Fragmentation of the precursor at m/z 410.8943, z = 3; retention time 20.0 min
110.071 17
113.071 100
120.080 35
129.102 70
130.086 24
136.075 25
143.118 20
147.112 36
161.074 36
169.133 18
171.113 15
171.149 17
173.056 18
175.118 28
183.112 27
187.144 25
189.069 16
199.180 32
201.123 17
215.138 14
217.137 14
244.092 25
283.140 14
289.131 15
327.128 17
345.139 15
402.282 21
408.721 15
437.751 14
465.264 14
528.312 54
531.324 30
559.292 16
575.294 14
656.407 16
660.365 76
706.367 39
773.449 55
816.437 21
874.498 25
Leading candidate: IGDATLEEVRK
Posterior probability: 0.99
Formula: C52H91N15O19 | Calculated mass: 1229.6616 Da | Share of listed intensity explained: 40% | Bond coverage: 8 of 10
Peak labels: {"660.365": "y5", "129.102": "y1-H2O", "773.449": "y6", "147.112": "y1", "531.324": "y4", "874.498": "y7", "244.092": "int GDA", "130.086": "y1-NH3", "402.282": "y3", "143.118": "a2", "559.292": "y10²⁺", "171.113": "b2", "345.139": "int GDAT", "437.751": "y7²⁺"}

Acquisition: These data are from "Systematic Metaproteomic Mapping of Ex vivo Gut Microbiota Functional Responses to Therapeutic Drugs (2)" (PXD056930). Sample conditions: organism: human gut metagenome; material: feces (ex vivo cultured gut microbiota). Protease: trypsin. Instrument = Orbitrap Exploris 480; fragmentation = HCD.